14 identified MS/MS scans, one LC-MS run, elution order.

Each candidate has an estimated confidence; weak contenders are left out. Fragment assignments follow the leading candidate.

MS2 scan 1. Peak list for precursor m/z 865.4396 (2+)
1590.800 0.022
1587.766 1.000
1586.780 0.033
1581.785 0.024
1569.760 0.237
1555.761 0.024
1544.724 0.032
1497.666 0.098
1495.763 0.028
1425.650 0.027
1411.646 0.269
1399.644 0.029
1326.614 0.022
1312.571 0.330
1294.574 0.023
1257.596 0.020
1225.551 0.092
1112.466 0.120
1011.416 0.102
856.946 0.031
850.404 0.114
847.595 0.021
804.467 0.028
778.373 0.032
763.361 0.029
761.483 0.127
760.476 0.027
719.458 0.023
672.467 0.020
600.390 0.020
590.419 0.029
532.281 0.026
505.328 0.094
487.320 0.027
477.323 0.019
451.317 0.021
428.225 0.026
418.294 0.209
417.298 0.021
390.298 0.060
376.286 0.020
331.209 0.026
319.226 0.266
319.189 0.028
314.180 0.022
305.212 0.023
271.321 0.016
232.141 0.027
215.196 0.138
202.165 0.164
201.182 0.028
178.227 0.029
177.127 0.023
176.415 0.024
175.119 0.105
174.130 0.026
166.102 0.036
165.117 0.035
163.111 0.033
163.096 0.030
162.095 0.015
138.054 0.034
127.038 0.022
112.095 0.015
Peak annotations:
  175.119 y_1
  232.141 y_2
  331.209 y_3
  532.281 y_5
  763.361 y_8
  850.404 y_9
  1011.416 y_10
  1112.466 y_11
  1225.551 y_12
  1312.571 y_13
  418.294 b_1
  505.328 b_2
  719.458 b_4
  1399.644 b_11
  1555.761 b_13
  314.180 y_3-NH3
  428.225 y_4-NH3
  1294.574 y_13-H2O
  487.320 b_2-H2O
  390.298 a_1
  590.419 a_3
  305.212 whole tag
Assignment: [+304.2054]-ISITC[+58.0055]SGSSSNVGR (90%)
Taxon: Bos taurus

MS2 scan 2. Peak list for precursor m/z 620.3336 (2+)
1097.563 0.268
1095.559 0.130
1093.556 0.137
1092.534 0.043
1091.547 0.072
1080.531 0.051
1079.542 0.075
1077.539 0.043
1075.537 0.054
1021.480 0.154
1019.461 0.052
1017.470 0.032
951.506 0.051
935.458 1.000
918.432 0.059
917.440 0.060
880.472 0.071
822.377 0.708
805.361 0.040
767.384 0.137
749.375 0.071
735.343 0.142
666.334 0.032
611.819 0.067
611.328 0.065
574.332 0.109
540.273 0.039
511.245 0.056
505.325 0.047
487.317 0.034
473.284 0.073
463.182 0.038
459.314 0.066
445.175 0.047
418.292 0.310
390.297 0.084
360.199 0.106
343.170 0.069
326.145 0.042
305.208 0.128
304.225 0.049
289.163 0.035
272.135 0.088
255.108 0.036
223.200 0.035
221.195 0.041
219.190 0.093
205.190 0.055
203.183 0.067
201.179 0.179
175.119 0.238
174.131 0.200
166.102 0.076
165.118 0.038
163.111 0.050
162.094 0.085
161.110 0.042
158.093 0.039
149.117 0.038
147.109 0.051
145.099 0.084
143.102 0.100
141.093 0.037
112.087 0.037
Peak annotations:
  175.119 y_1
  289.163 y_2
  360.199 y_3
  473.284 y_4
  574.332 y_5
  735.343 y_6
  822.377 y_7
  418.292 b_1
  505.325 b_2
  666.334 b_3
  767.384 b_4
  880.472 b_5
  951.506 b_6
  158.093 y_1-NH3
  272.135 y_2-NH3
  343.170 y_3-NH3
  805.361 y_7-NH3
  487.317 b_2-H2O
  749.375 b_4-H2O
  390.297 a_1
  611.328 precursor-H2O++
  611.819 precursor-NH3++
  463.182 internal-SC[+58.0055]TI
  112.087 imm. R-NH3
Assignment: [+304.2054]-ISC[+58.0055]TIANR (90%)
Taxon: Bos taurus

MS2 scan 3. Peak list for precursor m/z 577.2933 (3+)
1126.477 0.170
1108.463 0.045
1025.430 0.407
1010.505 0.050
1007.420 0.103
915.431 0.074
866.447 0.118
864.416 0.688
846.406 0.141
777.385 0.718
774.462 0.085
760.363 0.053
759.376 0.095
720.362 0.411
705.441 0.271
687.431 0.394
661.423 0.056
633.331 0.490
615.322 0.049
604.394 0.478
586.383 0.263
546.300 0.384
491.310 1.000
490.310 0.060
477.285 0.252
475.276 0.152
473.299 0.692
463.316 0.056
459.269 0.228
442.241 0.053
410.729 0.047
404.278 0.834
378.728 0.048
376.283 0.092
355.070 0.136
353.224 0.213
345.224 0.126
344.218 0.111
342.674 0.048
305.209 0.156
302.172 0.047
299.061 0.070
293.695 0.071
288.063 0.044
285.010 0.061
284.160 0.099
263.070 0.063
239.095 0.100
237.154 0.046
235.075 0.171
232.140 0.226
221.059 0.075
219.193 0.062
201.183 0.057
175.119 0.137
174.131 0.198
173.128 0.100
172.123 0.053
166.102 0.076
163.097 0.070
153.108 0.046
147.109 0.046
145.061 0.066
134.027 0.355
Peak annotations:
  175.119 y_1
  232.140 y_2
  345.224 y_3
  459.269 y_4
  546.300 y_5
  633.331 y_6
  720.362 y_7
  777.385 y_8
  864.416 y_9
  1025.430 y_10
  1126.477 y_11
  404.278 b_1
  491.310 b_2
  604.394 b_3
  705.441 b_4
  1010.505 b_7
  442.241 y_4-NH3
  615.322 y_6-H2O
  759.376 y_8-H2O
  760.363 y_8-NH3
  846.406 y_9-H2O
  1007.420 y_10-H2O
  1108.463 y_11-H2O
  473.299 b_2-H2O
  586.383 b_3-H2O
  687.431 b_4-H2O
  376.283 a_1
  463.316 a_2
  145.061 internal-SG
  235.075 internal-TC[+58.0055]-CO
  263.070 internal-TC[+58.0055]
  284.160 internal-SIT-H2O
  302.172 internal-SIT
  305.209 whole tag
Assignment: [+304.2054]-VSITC[+58.0055]SGSSSNIGR (90%)

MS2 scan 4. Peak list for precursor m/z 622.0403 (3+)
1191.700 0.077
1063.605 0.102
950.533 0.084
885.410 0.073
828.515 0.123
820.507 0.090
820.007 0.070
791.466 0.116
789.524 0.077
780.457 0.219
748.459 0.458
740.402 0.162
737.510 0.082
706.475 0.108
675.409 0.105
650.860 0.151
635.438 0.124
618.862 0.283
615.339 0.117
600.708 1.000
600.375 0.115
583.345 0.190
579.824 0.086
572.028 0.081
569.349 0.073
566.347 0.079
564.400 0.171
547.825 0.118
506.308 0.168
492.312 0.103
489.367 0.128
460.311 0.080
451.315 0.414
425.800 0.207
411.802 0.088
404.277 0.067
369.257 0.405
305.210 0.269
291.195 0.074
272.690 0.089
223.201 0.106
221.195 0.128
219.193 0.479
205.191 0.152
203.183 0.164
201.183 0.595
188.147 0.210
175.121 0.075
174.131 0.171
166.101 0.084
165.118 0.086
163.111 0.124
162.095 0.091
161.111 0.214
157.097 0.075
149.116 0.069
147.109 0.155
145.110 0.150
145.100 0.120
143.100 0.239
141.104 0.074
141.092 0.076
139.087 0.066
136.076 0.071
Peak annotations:
  451.315 y_1
  564.400 y_2
  635.438 y_3
  706.475 y_4
  737.510 b_1
  369.257 b_1++
  425.800 b_2++
  506.308 b_3++
  579.824 b_4++
  615.339 b_5++
  650.860 b_6++
  1063.605 y_7-CH4SO
  600.708 precursor-CH4SO+++
  305.210 whole tag
Assignment: [+304.2054]-K[+304.2054]LC[+58.0055]M[+15.9949]AALK[+304.2054] (90%)

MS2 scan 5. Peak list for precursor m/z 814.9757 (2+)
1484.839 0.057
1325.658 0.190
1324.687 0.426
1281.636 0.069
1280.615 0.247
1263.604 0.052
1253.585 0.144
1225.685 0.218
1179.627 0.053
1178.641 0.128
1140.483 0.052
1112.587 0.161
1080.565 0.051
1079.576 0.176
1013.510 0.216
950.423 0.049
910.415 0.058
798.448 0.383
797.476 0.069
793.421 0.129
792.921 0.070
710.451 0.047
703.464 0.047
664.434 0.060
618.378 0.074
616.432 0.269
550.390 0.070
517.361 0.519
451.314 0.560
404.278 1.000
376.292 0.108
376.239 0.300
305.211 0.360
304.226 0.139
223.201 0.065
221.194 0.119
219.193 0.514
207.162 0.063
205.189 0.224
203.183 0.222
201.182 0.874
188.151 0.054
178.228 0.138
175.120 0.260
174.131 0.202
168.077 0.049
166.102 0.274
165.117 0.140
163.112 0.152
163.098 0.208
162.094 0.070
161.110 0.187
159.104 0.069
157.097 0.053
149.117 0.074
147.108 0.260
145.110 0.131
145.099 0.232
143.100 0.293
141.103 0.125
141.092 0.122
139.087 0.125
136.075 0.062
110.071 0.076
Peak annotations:
  451.314 y_1
  550.390 y_2
  664.434 y_3
  1013.510 y_6
  1112.587 y_7
  1225.685 y_8
  404.278 b_1
  517.361 b_2
  616.432 b_3
  703.464 b_4
  1079.576 b_7
  1178.641 b_8
  376.292 a_1
  305.211 whole tag
Assignment: [+304.2054]-VLVSC[+58.0055]TNVK[+304.2054] (90%)
Taxon: Bos taurus

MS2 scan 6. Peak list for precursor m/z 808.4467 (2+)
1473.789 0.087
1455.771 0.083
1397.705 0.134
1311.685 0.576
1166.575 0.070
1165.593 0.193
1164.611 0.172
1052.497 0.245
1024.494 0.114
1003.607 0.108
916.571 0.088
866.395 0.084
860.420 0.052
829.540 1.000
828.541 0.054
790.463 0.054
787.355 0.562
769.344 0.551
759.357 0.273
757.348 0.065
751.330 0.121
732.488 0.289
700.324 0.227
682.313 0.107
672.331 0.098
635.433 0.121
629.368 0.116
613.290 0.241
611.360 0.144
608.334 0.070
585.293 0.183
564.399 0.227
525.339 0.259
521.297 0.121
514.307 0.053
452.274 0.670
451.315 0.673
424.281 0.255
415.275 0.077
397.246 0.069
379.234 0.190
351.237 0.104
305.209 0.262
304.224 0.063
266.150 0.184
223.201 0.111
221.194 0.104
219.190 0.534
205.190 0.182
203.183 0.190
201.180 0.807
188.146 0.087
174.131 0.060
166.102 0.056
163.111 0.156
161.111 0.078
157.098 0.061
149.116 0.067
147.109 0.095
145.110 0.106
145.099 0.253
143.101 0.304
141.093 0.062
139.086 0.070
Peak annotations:
  451.315 y_1
  564.399 y_2
  635.433 y_3
  732.488 y_4
  829.540 y_5
  415.275 y_5++
  916.571 y_6
  1003.607 y_7
  1164.611 y_8
  452.274 b_1
  613.290 b_2
  700.324 b_3
  787.355 b_4
  1052.497 b_7
  682.313 b_3-H2O
  769.344 b_4-H2O
  866.395 b_5-H2O
  424.281 a_1
  585.293 a_2
  672.331 a_3
  759.357 a_4
  266.150 internal-PPA
  379.234 internal-PPAL
  305.209 whole tag
Assignment: [+304.2054]-FC[+58.0055]SSPPALK[+304.2054] (90%)
Taxon: Bos taurus

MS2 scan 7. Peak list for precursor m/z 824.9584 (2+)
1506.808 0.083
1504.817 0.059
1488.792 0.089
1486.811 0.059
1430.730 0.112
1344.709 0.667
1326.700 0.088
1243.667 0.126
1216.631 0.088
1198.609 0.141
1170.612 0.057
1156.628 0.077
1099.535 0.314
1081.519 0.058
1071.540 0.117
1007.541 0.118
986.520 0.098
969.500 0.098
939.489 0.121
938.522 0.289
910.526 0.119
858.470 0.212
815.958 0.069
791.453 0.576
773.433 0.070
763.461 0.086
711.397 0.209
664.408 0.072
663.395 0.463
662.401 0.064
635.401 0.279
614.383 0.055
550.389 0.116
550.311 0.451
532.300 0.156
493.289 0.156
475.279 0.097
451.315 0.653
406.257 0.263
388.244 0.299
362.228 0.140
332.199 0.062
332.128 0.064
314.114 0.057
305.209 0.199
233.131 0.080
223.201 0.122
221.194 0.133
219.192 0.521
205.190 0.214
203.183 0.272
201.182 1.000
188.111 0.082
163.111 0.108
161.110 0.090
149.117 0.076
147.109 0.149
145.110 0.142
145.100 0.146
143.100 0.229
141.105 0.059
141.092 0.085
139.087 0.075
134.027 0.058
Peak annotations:
  451.315 y_1
  550.389 y_2
  711.397 y_3
  858.470 y_4
  986.520 y_5
  1156.628 y_7
  1243.667 y_8
  406.257 b_1
  493.289 b_2
  550.311 b_3
  663.395 b_4
  791.453 b_5
  938.522 b_6
  1099.535 b_7
  1198.609 b_8
  969.500 y_5-NH3
  475.279 b_2-H2O
  532.300 b_3-H2O
  1081.519 b_7-H2O
  635.401 a_4
  763.461 a_5
  910.526 a_6
  1071.540 a_7
  1170.612 a_8
  815.958 precursor-H2O++
  305.209 whole tag
Assignment: [+304.2054]-TSGIQFC[+58.0055]VK[+304.2054] (90%)
Taxon: Bos taurus

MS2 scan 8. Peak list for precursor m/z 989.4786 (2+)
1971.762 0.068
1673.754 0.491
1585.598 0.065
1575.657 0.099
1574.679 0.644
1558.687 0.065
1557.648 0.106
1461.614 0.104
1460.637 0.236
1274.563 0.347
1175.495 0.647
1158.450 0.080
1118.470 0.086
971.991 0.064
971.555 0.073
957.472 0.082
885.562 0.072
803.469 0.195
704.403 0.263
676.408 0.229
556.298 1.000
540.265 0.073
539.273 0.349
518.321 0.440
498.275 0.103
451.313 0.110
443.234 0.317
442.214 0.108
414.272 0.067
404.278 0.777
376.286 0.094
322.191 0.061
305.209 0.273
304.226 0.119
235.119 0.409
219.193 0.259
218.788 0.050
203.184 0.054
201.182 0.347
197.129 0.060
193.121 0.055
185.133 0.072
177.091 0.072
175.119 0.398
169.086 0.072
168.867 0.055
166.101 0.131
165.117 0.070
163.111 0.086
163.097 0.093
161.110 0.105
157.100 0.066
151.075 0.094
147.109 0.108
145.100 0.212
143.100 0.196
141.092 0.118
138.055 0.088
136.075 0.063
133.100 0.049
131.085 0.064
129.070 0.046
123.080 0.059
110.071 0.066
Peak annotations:
  175.119 y_1
  322.191 y_2
  556.298 y_4
  957.472 y_8
  1118.470 y_9
  1175.495 y_10
  1274.563 y_11
  1460.637 y_12
  1574.679 y_13
  404.278 b_1
  518.321 b_2
  704.403 b_3
  803.469 b_4
  442.214 y_3-NH3
  539.273 y_4-NH3
  1158.450 y_10-NH3
  1557.648 y_13-NH3
  376.286 a_1
  676.408 a_3
  235.119 internal-PH
  110.071 imm. H
Assignment: [+304.2054]-VNWVGC[+58.0055]QGSEPHFR (90%)
Taxon: Bos taurus

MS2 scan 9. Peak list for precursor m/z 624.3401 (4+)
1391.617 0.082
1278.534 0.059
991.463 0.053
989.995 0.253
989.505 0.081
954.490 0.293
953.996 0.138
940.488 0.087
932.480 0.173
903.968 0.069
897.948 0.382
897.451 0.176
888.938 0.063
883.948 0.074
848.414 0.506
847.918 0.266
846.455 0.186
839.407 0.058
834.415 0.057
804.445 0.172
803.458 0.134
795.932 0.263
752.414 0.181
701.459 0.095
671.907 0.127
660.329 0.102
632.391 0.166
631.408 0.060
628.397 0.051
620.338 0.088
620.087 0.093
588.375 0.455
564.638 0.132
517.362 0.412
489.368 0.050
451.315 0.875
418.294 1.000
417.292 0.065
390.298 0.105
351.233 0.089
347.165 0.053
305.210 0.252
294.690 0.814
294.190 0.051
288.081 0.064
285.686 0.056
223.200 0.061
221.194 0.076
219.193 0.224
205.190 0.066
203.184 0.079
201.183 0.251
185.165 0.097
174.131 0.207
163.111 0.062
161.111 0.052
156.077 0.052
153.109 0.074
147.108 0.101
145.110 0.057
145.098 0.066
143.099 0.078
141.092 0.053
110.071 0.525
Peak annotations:
  451.315 y_1
  588.375 y_2
  294.690 y_2++
  701.459 y_3
  351.233 y_3++
  628.397 y_8++
  671.907 y_9++
  752.414 y_10++
  795.932 y_11++
  846.455 y_12++
  564.638 y_12+++
  903.968 y_13++
  932.480 y_14++
  989.505 y_15++
  418.294 b_1
  517.362 b_2
  631.408 b_3
  803.458 b_5
  847.918 b_13++
  897.451 b_14++
  953.996 b_15++
  839.407 b_13-NH3++
  888.938 b_14-NH3++
  390.298 a_1
  489.368 a_2
  620.087 precursor-NH3++++
  110.071 imm. H
  305.210 whole tag
  620.338 precursor-NH3++++ isotope
  848.414 b_13++ isotope
  954.490 b_15++ isotope
Assignment: [+304.2054]-LVNGDTSC[+58.0055]SGRLEVLHK[+304.2054] (90%)
Taxon: Bos taurus

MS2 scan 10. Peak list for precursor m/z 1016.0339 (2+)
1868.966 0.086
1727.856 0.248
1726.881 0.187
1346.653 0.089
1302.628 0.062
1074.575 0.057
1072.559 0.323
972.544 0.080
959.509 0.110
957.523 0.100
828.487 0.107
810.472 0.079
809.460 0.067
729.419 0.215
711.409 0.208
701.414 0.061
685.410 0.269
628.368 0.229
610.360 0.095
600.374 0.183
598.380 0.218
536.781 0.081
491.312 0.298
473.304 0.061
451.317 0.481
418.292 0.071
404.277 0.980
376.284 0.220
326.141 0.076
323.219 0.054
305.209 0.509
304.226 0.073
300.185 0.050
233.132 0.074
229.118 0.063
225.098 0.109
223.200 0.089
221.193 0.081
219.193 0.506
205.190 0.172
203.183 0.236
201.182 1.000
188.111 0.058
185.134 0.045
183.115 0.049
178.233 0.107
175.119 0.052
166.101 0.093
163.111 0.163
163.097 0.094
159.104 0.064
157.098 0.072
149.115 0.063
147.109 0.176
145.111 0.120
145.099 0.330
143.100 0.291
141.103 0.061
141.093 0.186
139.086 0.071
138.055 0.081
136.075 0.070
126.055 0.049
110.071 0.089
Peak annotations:
  451.317 y_1
  598.380 y_2
  685.410 y_3
  959.509 y_5
  404.277 b_1
  491.312 b_2
  628.368 b_3
  729.419 b_4
  828.487 b_5
  957.523 b_6
  1072.559 b_7
  536.781 b_7++
  1346.653 b_9
  473.304 b_2-H2O
  610.360 b_3-H2O
  711.409 b_4-H2O
  810.472 b_5-H2O
  376.284 a_1
  600.374 a_3
  225.098 internal-SH
  229.118 internal-VE
  110.071 imm. H
Assignment: [+304.2054]-VSHTVEDC[+58.0055]LSFK[+304.2054] (90%)
Taxon: Bos taurus

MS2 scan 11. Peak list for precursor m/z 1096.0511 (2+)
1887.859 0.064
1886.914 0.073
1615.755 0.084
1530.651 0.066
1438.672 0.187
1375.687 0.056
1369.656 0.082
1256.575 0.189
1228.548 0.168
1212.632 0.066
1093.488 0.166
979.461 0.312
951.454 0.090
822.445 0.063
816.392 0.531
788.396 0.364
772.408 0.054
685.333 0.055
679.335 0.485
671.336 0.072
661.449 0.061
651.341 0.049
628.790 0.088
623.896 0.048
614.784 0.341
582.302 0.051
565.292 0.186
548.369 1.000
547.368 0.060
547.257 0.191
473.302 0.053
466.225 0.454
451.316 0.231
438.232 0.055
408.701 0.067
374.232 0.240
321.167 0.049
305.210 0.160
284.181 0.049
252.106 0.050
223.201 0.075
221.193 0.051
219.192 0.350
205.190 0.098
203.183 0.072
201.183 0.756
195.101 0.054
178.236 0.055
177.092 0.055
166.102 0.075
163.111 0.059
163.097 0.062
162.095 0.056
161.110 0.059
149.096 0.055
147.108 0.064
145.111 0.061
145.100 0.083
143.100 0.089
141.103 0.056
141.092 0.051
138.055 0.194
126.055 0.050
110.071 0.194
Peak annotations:
  451.316 y_1
  548.369 y_2
  661.449 y_3
  466.225 b_1
  565.292 b_2
  679.335 b_3
  816.392 b_4
  979.461 b_5
  1093.488 b_7
  547.257 b_7++
  1256.575 b_8
  628.790 b_8++
  1369.656 b_9
  685.333 b_9++
  1530.651 b_10
  438.232 a_1
  651.341 a_3
  788.396 a_4
  252.106 internal-NH
  110.071 imm. H
  305.210 whole tag
Assignment: [+304.2054]-C[+58.0055]VNHYGGYLC[+58.0055]LPK[+304.2054] (90%)
Taxon: Bos taurus

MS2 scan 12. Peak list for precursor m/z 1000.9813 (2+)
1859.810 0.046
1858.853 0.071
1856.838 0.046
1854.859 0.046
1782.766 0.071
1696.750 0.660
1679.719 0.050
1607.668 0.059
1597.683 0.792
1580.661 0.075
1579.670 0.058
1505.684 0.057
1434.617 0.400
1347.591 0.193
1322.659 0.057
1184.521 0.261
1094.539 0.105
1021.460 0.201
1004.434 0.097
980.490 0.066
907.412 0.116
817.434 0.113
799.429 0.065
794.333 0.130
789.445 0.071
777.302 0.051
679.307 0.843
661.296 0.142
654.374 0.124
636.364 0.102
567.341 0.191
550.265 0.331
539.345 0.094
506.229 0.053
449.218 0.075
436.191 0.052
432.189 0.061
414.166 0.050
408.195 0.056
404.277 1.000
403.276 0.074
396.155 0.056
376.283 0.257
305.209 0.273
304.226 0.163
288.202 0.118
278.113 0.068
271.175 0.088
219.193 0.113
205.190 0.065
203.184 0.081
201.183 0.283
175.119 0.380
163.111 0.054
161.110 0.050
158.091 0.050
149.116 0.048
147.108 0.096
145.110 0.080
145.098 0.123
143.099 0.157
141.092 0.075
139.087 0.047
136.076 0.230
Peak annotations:
  175.119 y_1
  288.202 y_2
  449.218 y_3
  550.265 y_4
  679.307 y_5
  794.333 y_6
  907.412 y_7
  1021.460 y_8
  1184.521 y_9
  1347.591 y_10
  1434.617 y_11
  1597.683 y_12
  404.277 b_1
  567.341 b_2
  654.374 b_3
  817.434 b_4
  980.490 b_5
  1094.539 b_6
  1322.659 b_8
  158.091 y_1-NH3
  271.175 y_2-NH3
  432.189 y_3-NH3
  661.296 y_5-H2O
  777.302 y_6-NH3
  1004.434 y_8-NH3
  1579.670 y_12-H2O
  1580.661 y_12-NH3
  636.364 b_3-H2O
  799.429 b_4-H2O
  1696.750 b_11-NH3
  376.283 a_1
  539.345 a_2
  789.445 a_4
  278.113 internal-YN
  396.155 internal-YSY-H2O
  414.166 internal-YSY
  136.076 imm. Y
  305.209 whole tag
Assignment: [+304.2054]-VYSYYNLDETC[+58.0055]IR (90%)
Taxon: Bos taurus

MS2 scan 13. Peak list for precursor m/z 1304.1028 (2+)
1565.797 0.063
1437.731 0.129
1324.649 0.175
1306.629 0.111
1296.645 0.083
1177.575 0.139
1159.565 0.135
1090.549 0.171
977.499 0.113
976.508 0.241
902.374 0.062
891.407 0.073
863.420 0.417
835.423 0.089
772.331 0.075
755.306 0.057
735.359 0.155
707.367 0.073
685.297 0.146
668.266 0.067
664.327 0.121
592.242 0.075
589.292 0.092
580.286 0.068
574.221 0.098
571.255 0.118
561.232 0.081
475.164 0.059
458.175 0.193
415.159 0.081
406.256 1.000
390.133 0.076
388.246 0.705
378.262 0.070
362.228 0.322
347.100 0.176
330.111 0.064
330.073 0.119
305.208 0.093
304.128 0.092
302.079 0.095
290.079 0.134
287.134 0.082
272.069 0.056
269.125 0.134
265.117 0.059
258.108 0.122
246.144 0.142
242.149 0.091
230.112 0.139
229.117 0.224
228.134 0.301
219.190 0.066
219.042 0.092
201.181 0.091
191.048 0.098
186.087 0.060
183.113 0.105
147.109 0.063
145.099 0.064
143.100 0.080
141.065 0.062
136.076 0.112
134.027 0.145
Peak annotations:
  246.144 y_2
  592.242 y_5
  406.256 b_1
  664.327 b_3
  735.359 b_4
  863.420 b_5
  976.508 b_6
  1090.549 b_7
  1177.575 b_8
  1324.649 b_9
  1437.731 b_10
  1565.797 b_11
  228.134 y_2-H2O
  229.117 y_2-NH3
  390.133 y_3-NH3
  1159.565 b_8-H2O
  1306.629 b_9-H2O
  378.262 a_1
  707.367 a_4
  835.423 a_5
  1296.645 a_9
  269.125 internal-GTQ-H2O
  287.134 internal-GTQ
  330.111 internal-PC[+58.0055]A
  347.100 internal-QGC[+58.0055]
  571.255 internal-PC[+58.0055]AQL
  685.297 internal-PC[+58.0055]AQLN
  136.076 imm. Y
Assignment: [+304.2054]-TPC[+58.0055]AQLNSFLQEYGTQGC[+58.0055]QV (90%)

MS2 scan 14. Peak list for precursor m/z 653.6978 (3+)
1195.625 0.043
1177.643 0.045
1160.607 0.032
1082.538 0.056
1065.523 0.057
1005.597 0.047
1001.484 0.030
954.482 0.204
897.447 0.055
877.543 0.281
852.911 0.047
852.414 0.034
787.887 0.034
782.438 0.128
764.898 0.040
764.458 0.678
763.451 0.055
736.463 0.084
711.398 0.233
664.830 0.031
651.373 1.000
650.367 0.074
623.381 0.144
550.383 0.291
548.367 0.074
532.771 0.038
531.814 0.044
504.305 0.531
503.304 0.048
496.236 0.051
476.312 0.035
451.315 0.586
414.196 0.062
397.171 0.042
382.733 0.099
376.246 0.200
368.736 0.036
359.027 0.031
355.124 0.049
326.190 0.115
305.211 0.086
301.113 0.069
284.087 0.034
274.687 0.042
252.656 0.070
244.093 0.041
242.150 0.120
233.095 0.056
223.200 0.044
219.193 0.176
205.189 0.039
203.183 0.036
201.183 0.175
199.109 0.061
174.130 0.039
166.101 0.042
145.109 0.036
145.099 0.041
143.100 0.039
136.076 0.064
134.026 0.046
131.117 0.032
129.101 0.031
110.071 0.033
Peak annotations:
  451.315 y_1
  550.383 y_2
  711.398 y_3
  782.438 y_4
  954.482 y_6
  1082.538 y_7
  1195.625 y_8
  376.246 b_1
  504.305 b_2
  651.373 b_3
  764.458 b_4
  877.543 b_5
  1005.597 b_6
  1177.643 b_8
  1065.523 y_7-NH3
  532.771 y_7-H2O++
  1160.607 b_8-NH3
  476.312 a_2
  623.381 a_3
  736.463 a_4
  242.150 internal-LQ
  244.093 internal-GDA
  301.113 internal-QGD
  414.196 internal-LQGD
  305.211 whole tag
Assignment: [+304.2054]-AQFILQGDAC[+58.0055]VK[+304.2054] (90%)

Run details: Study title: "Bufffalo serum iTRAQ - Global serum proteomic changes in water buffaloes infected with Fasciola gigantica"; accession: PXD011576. Taxon: Bos taurus. Serum depleted of abundant proteins (ProteoMiner), trypsin digested, iTRAQ 8-plex labelled, pooled, high-pH reversed-phase fractionated; nanoLC C18 on Orbitrap Fusion Lumos, positive DDA. Experimental condition: material: serum; extract: abundant protein depletion (ProteoMiner), tryptic peptides. Digested with trypsin. The fragments were produced by HCD.